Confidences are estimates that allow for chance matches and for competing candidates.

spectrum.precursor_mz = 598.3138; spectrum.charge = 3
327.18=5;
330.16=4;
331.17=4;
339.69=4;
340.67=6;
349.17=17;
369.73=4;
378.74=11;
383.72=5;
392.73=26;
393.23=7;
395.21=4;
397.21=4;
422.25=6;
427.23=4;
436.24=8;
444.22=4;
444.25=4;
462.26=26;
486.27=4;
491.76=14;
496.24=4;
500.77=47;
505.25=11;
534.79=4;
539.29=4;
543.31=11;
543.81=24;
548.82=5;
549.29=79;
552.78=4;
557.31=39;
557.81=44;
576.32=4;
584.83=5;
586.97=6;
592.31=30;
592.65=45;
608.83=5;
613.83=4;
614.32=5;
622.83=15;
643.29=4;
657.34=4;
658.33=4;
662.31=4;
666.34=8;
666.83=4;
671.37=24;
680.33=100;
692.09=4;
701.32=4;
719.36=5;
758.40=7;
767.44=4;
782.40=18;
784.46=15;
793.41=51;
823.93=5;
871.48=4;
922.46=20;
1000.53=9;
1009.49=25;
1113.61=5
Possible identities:
1. TKKPSELSELMSISDK (0.99)
Elemental formula: C76H133N19O28S | Calculated mass: 1791.9288 Da | Measured neutral mass: 1791.920 Da
Annotated peaks:
327.18=5 <b6-H2O²⁺>;
330.16=4 <unassigned>;
331.17=4 <unassigned>;
339.69=4 <unassigned>;
340.67=6 <y6²⁺>;
349.17=17 <y3>;
369.73=4 <unassigned>;
378.74=11 <unassigned>;
383.72=5 <b7-H2O²⁺>;
392.73=26 <b7²⁺>;
393.23=7 <unassigned>;
395.21=4 <unassigned>;
397.21=4 <y7²⁺>;
422.25=6 <unassigned>;
427.23=4 <unassigned>;
436.24=8 <b8²⁺>;
444.22=4 <unassigned>;
444.25=4 <y4-H2O>;
462.26=26 <y4>;
486.27=4 <unassigned>;
491.76=14 <b9-H2O²⁺>;
496.24=4 <y9-H2O²⁺>;
500.77=47 <b9²⁺>;
505.25=11 <y9²⁺>;
534.79=4 <unassigned>;
539.29=4 <unassigned>;
543.31=11 <unassigned>;
543.81=24 <unassigned>;
548.82=5 <unassigned>;
549.29=79 <y5>;
552.78=4 <y10-H2O²⁺>;
557.31=39 <b10²⁺>;
557.81=44 <b10²⁺+i>;
576.32=4 <unassigned>;
584.83=5 <unassigned>;
586.97=6 <unassigned>;
592.31=30 <precursor-H2O³⁺>;
592.65=45 <precursor-NH3³⁺>;
608.83=5 <unassigned>;
613.83=4 <b11-H2O²⁺>;
614.32=5 <b11-NH3²⁺>;
622.83=15 <b11²⁺>;
643.29=4 <int(PSELSE)>;
657.34=4 <b12-H2O²⁺>;
658.33=4 <unassigned>;
662.31=4 <unassigned>;
666.34=8 <b12²⁺>;
666.83=4 <unassigned>;
671.37=24 <b6>;
680.33=100 <y6>;
692.09=4 <unassigned>;
701.32=4 <unassigned>;
719.36=5 <unassigned>;
758.40=7 <unassigned>;
767.44=4 <b7-NH3>;
782.40=18 <y14²⁺>;
784.46=15 <b7>;
793.41=51 <y7>;
823.93=5 <unassigned>;
871.48=4 <b8>;
922.46=20 <y8>;
1000.53=9 <b9>;
1009.49=25 <y9>;
1113.61=5 <b10>

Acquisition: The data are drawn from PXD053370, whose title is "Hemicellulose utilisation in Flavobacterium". Sample from Flavobacterium sp. F52. The sample: strain: DSM2064 (UW101); material: whole cells; medium: minimal A medium with glucose. Cleavage enzyme: trypsin. Analysis was carried out on Orbitrap Fusion.